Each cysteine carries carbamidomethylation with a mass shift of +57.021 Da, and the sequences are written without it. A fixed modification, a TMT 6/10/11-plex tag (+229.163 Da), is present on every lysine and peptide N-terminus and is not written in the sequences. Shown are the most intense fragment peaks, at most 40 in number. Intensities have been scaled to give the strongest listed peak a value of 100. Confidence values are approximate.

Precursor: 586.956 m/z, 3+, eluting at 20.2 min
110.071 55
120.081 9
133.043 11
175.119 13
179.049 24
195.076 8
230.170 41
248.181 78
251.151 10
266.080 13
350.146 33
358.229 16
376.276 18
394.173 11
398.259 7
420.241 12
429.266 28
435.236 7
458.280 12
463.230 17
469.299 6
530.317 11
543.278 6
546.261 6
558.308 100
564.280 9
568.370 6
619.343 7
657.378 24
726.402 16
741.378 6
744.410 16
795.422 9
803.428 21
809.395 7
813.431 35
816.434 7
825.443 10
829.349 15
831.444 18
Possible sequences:
1) QAEVSSVPDHLTSC - 99%
Modified residues: only the fixed ones
Chemical formula: C70[13C]4H120N19[15N]O27S
Theoretical neutral mass: 1757.8457 Da
Matched intensity: 65%
Bond coverage: 9 of 13
Source protein: Autotaxin (ENPP2, Q13822)
Position in protein: 639-652
Protein's organism: Homo sapiens
Measured neutral mass: 1757.846 Da
Termini: one end was not made by the enzyme
Peaks accounted for: 110.071 is imm H | 133.043 is imm C(cam) | 179.049 is y1 | 230.170 is tag ion | 251.151 is internal HL | 266.080 is y2 | 350.146 is internal PDH | 358.229 is b1 | 429.266 is b2 | 463.230 is internal PDHL | 530.317 is a3 | 558.308 is b3 | 564.280 is internal PDHLT | 657.378 is b4 | 726.402 is b5-H2O | 744.410 is b5 | 813.431 is b6-H2O | 829.349 is y7 | 831.444 is b6

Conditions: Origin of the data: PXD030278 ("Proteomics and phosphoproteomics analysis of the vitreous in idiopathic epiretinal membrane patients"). Sampled organism(s): Homo sapiens. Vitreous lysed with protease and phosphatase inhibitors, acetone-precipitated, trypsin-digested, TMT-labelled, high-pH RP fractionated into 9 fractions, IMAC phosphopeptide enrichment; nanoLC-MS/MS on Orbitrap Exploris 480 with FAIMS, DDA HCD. Conditions of this sample: material: vitreous humor. Digestion enzyme: trypsin. These are HCD spectra acquired on Orbitrap Exploris 480.